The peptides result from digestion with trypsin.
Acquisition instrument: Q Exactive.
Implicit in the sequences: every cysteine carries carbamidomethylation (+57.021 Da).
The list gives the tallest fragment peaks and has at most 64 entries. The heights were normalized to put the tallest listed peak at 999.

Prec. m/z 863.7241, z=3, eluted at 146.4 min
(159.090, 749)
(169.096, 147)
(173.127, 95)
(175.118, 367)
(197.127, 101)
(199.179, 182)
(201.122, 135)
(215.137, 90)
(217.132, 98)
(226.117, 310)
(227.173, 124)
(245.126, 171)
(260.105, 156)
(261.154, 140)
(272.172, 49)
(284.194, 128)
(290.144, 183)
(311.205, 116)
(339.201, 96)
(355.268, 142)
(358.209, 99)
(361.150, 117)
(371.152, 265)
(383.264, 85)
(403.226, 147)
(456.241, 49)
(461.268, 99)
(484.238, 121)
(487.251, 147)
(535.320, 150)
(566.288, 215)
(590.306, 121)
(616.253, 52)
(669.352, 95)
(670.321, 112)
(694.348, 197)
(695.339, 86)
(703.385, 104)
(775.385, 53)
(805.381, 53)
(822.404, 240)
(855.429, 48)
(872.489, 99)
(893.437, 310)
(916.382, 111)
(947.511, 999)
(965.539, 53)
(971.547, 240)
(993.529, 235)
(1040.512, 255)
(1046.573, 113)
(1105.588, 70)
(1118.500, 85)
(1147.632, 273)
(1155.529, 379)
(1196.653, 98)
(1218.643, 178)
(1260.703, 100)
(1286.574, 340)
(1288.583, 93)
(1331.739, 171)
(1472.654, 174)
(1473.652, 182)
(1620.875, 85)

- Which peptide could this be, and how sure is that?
  MQTSWPASDIWMDFAQQYIDR 99%

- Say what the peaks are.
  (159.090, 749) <imm. W>
(169.096, 147) <?>
(173.127, 95) <?>
(175.118, 367) <y1>
(197.127, 101) <?>
(199.179, 182) <?>
(201.122, 135) <?>
(215.137, 90) <?>
(217.132, 98) <?>
(226.117, 310) <?>
(227.173, 124) <?>
(245.126, 171) <?>
(260.105, 156) <b2>
(261.154, 140) <?>
(272.172, 49) <?>
(284.194, 128) <?>
(290.144, 183) <y2>
(311.205, 116) <?>
(339.201, 96) <?>
(355.268, 142) <?>
(358.209, 99) <?>
(361.150, 117) <b3>
(371.152, 265) <PASD internal>
(383.264, 85) <?>
(403.226, 147) <y3>
(456.241, 49) <?>
(461.268, 99) <?>
(484.238, 121) <PASDI internal>
(487.251, 147) <?>
(535.320, 150) <?>
(566.288, 215) <y4>
(590.306, 121) <?>
(616.253, 52) <b5-H2O>
(669.352, 95) <?>
(670.321, 112) <?>
(694.348, 197) <y5>
(695.339, 86) <?>
(703.385, 104) <?>
(775.385, 53) <?>
(805.381, 53) <y6-NH3>
(822.404, 240) <y6>
(855.429, 48) <?>
(872.489, 99) <?>
(893.437, 310) <y7>
(916.382, 111) <?>
(947.511, 999) <?>
(965.539, 53) <?>
(971.547, 240) <?>
(993.529, 235) <?>
(1040.512, 255) <y8>
(1046.573, 113) <?>
(1105.588, 70) <?>
(1118.500, 85) <?>
(1147.632, 273) <?>
(1155.529, 379) <y9>
(1196.653, 98) <?>
(1218.643, 178) <?>
(1260.703, 100) <?>
(1286.574, 340) <y10>
(1288.583, 93) <?>
(1331.739, 171) <?>
(1472.654, 174) <y11>
(1473.652, 182) <y11 iso1>
(1620.875, 85) <?>

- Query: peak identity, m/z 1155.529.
  m/z 1155.529: y9, the last 9 residues (DFAQQYIDR), charge 1+.